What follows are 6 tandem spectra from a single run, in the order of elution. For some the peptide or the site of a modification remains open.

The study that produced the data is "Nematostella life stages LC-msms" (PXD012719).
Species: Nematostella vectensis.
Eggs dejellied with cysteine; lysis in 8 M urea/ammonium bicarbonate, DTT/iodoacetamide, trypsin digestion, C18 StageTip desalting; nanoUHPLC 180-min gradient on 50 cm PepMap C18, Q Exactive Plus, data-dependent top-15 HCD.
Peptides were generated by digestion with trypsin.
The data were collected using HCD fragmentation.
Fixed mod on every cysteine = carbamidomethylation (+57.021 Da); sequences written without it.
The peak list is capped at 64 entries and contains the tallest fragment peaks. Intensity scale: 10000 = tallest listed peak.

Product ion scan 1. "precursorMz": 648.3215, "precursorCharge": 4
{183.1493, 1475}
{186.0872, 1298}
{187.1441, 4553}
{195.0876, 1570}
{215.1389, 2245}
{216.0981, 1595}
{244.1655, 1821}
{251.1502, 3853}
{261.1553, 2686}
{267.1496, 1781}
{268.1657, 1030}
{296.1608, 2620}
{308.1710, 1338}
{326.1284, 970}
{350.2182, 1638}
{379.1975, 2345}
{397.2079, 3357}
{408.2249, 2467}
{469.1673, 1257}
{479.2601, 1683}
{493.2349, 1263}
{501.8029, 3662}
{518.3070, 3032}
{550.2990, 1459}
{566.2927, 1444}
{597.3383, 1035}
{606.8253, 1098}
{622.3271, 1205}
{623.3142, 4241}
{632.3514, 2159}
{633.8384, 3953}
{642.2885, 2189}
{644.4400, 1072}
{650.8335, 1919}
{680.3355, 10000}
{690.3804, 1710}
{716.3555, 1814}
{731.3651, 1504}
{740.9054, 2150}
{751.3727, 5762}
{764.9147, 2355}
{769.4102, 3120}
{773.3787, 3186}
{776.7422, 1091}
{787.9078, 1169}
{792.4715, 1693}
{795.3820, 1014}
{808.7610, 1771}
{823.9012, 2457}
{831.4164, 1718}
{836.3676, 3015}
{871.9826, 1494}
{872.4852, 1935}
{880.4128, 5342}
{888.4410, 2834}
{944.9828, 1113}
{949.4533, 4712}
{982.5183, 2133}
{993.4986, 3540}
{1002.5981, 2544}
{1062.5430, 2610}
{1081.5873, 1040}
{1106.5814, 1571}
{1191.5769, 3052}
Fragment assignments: 731.37 (y_12++), 787.91 (y_13++), 831.42 (y_14++), 888.44 (y_15++), 944.98 (y_16++), 773.38 (y_7-H2O), 469.17 (b_5-H2O)
Call: EGDGQLTLNSLIEHYKELEGSEK via the M+1 peak
How sure: uncertain, 60%
Neutral mass: 2589.257 Da (M+1 peak)

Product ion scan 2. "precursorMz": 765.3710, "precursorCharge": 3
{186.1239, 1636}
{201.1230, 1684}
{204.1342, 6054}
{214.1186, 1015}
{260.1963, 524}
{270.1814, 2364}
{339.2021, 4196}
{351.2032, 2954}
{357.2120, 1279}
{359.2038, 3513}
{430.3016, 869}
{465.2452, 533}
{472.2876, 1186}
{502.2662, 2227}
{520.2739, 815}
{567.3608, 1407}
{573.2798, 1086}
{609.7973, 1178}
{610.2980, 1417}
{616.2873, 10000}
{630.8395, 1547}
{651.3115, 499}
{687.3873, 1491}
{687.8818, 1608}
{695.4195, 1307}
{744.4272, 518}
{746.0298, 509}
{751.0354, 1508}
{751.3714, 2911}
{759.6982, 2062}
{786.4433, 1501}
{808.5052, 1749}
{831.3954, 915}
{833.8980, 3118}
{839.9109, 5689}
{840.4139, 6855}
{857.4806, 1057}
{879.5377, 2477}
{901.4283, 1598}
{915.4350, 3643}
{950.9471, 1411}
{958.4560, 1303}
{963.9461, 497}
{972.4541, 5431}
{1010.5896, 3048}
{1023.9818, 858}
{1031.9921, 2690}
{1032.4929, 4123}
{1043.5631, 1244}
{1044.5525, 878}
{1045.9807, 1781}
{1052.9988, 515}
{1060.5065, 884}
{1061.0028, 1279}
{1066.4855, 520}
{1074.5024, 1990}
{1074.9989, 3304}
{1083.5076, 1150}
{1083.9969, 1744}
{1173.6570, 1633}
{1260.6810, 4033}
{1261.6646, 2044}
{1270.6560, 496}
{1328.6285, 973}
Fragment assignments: 204.13 (y_2), 351.20 (y_3), 465.25 (y_4), 839.91 (y_14++), 214.12 (b_2), 616.29 (b_5), 609.80 (b_10++), 833.90 (b_14++), 915.44 (b_15++), 972.45 (b_16++), 1045.98 (b_17++), 1074.50 (b_18++), 831.40 (y_14-NH3++), 1031.99 (y_17-H2O++), 1032.49 (y_17-NH3++), 963.95 (b_16-NH3++), 186.12 (a_2), 759.70 (precursor-NH3+++), 610.30 (b_10++ M+1), 840.41 (y_14++ M+1), 1075.00 (b_18++ M+1)
Call: (+43.01)-AVMRDPFAMRPFFGYNFGK
How sure: outside chance, 30%
Neutral mass: 2293.091 Da

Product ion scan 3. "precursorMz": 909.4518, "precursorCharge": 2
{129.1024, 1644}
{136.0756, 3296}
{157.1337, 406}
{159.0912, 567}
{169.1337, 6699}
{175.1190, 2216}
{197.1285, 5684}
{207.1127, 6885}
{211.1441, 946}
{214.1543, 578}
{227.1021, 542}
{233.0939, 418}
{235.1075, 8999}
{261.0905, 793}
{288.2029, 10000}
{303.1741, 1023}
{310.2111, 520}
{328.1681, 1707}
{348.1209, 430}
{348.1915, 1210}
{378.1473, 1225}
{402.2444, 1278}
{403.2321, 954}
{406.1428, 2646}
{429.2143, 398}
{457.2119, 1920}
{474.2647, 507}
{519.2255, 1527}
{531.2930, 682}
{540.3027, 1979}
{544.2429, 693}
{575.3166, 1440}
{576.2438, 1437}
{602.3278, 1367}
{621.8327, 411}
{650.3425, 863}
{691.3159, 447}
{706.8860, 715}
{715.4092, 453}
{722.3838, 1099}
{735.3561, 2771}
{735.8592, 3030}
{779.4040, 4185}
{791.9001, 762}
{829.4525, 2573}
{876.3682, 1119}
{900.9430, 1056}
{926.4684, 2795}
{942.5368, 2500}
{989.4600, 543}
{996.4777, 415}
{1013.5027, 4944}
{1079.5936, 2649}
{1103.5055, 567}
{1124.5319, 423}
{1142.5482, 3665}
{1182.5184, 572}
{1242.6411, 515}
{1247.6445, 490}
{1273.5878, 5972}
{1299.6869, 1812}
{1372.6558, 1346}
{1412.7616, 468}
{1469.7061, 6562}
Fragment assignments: 175.12 (y_1), 288.20 (y_2), 403.23 (y_3), 474.26 (y_4), 575.32 (y_5), 722.38 (y_6), 779.40 (y_7), 926.47 (y_8), 1013.50 (y_9), 1142.55 (y_10), 1273.59 (y_11), 1372.66 (y_12), 1469.71 (y_13), 735.36 (y_13++), 791.90 (y_14++), 235.11 (b_2), 348.19 (b_3), 996.48 (y_9-NH3), 1124.53 (y_10-H2O), 207.11 (a_2), 169.13 (int. PV-CO), 197.13 (int. PV), 211.14 (int. LP), 233.09 (int. ME-CO), 261.09 (int. ME), 310.21 (int. LPV), 328.17 (int. PVM), 348.12 (int. MES), 457.21 (int. PVME), 544.24 (int. PVMES), 691.32 (int. PVMESF), 136.08 (immonium Y), 735.86 (y_13++ M+1)
Call: AYLPVMESFGFTADLR via the M+1 peak
How sure: probable, 90%
Cleavages seen: 14 of 15
Neutral mass: 1816.889 Da (M+1 peak)
Residues the ladder does not order: A1-Y2

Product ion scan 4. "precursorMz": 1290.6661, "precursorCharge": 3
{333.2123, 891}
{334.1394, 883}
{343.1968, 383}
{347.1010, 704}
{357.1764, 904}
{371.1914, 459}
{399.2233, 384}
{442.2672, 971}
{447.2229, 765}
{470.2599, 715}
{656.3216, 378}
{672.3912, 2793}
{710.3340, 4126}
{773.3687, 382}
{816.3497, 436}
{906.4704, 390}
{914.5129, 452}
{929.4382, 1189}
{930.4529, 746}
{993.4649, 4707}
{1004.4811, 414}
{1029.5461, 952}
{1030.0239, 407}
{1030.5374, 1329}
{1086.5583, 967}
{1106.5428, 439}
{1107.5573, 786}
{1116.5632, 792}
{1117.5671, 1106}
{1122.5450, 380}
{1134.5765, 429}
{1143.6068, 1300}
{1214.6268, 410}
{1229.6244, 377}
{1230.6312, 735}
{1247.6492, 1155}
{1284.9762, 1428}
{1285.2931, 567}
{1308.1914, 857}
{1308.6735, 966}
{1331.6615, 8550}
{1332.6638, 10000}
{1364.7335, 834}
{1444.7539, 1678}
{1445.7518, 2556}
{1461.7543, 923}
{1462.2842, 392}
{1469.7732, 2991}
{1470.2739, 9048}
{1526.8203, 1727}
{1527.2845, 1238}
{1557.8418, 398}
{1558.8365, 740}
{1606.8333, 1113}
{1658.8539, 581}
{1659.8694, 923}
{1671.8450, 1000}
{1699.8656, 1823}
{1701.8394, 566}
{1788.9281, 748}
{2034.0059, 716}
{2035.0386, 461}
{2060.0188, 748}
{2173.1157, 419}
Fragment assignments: 333.21 (y_3), 672.39 (y_6), 914.51 (y_8), 1029.55 (y_9), 1658.85 (y_14), 2060.02 (y_18), 2173.12 (y_19), 1143.61 (y_20++), 1308.19 (y_23++), 1364.73 (y_24++), 1470.27 (y_26++), 1526.82 (y_27++), 1606.83 (y_28++), 1699.87 (y_30++), 357.18 (b_4), 470.26 (b_5), 656.32 (b_7), 816.35 (b_8), 929.44 (b_9), 1134.58 (y_20-H2O++), 1461.75 (y_26-NH3++), 1122.55 (b_11-H2O), 442.27 (a_5), 347.10 (int. GEC), 371.19 (int. QEL), 1659.87 (y_14 M+1)
Call: VAEGLGECLPNLESIILTN(+0.98)NAMQELKDLEPLESVK via the M+2 peak
How sure: uncertain, 40%
Could also be: VAEGLGECLPNLESIILTNN(+0.98)AMQELKDLEPLESVK via the M+2 peak [uncertain, 40%]; VAEGLGECLPNLESIILTNNAMQ(+0.98)ELKDLEPLESVK via the M+2 peak [outside chance, 5%]
Neutral mass: 3868.976 Da (M+2 peak)

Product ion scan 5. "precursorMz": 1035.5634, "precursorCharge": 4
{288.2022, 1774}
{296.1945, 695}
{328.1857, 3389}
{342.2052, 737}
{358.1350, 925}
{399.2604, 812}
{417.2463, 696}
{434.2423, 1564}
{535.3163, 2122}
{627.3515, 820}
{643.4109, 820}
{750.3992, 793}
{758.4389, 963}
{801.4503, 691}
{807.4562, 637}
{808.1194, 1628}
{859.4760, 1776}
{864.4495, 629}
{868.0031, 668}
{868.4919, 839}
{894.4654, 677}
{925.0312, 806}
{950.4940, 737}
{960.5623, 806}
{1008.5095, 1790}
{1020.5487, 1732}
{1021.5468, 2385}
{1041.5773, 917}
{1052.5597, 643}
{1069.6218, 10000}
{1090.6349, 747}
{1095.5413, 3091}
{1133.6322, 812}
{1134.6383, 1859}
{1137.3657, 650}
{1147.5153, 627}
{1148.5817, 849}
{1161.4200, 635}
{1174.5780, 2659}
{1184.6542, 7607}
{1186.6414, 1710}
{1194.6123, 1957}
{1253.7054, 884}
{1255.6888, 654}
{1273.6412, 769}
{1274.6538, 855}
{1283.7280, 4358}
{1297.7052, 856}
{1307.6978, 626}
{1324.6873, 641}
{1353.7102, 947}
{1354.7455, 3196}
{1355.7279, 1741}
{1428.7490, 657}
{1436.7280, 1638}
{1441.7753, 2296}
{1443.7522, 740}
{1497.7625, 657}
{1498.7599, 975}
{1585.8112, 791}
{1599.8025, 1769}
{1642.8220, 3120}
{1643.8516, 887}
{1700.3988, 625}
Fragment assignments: 288.20 (y_2), 417.25 (y_3), 643.41 (y_5), 758.44 (y_6), 859.48 (y_7), 1069.62 (y_9), 535.32 (y_9++), 1184.65 (y_10), 1283.73 (y_11), 1354.75 (y_12), 1441.78 (y_13), 342.21 (b_3), 1253.71 (b_11), 627.35 (b_11++), 868.00 (b_16++), 296.19 (int. PVV), 399.26 (int. VSVI)
Call: DLLEDKLANKIPVVSVIAIM(+15.99)GTTEESAVDPLTDILELR via the M+2 peak
How sure: probable, 85%
Cleavages seen: 13 of 37
Neutral mass: 4138.224 Da (M+2 peak)
Residues the ladder does not order: D1-L3, E4-I11, P12-V16, I17-E25, P30-L31, L37-R38

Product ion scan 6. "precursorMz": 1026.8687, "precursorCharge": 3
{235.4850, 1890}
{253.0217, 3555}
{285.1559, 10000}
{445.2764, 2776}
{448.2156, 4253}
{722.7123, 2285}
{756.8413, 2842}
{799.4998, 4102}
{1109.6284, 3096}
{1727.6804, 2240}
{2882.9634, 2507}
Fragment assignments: 445.28 (y_5), 799.50 (y_9), 1109.63 (y_11), 285.16 (b_3), 448.22 (b_4)
Call: NGIYPCSSTITGNFLLMVFYGAILGVAAK via the M+1 peak
How sure: uncertain, 60%
Neutral mass: 3077.584 Da (M+1 peak)